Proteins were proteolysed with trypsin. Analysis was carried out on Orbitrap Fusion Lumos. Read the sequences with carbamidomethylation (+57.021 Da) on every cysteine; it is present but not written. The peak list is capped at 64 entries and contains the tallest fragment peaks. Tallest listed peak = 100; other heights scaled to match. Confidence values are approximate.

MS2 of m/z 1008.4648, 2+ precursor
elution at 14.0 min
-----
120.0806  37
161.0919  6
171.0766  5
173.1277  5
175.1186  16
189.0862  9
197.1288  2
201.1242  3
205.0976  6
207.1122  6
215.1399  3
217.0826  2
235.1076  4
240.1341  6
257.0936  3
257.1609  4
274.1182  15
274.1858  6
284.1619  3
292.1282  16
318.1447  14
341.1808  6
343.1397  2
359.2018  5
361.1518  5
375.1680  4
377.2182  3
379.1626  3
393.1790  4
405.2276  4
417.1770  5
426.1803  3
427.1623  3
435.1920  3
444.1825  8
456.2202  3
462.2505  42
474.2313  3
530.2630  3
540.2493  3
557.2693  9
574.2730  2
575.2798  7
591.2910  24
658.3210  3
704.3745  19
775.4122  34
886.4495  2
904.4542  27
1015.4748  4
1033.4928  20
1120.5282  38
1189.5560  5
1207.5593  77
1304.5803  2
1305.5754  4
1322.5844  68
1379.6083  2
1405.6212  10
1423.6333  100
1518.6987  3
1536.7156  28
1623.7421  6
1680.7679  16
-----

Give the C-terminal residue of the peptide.
Arginine [R].

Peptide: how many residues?
Number of residues: 19.

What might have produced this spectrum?
1. TSFGSLTDSSEEALEGMVR [near certain, 99%]

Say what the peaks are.
y13 1423.6333
y11 1207.5593
y12 1322.5844
y4 462.2505
y10 1120.5282
imm(F) 120.0806
y7 775.4122
y14 1536.7156
y8 904.4542
y5 591.2910
y9 1033.4928
y6 704.3745
y16 1680.7679
internal SFG 292.1282
y1 175.1186
internal SFG-H2O 274.1182
b3-H2O 318.1447
y13-H2O 1405.6212
b2 189.0862
b6-H2O 575.2798
a2 161.0919
y2 274.1858
internal SF-CO 207.1122
y15 1623.7421
internal FG 205.0976
y11-H2O 1189.5560
b2-H2O 171.0766
internal EGMV 417.1770
internal SL-CO 173.1277
internal SF 235.1076
y2-NH3 257.1609
b4 393.1790
y3 405.2276
b4-H2O 375.1680
internal LT 215.1399
internal SFGS 379.1626
y14-H2O 1518.6987
internal SL 201.1242
y12-H2O 1304.5803
y8-H2O 886.4495
internal TD 217.0826
internal LT-H2O 197.1288

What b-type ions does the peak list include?
b2 and b4.

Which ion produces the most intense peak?
That's y13 at m/z 1423.6333, in other words the last 13 residues (TDSSEEALEGMVR), charge 1+.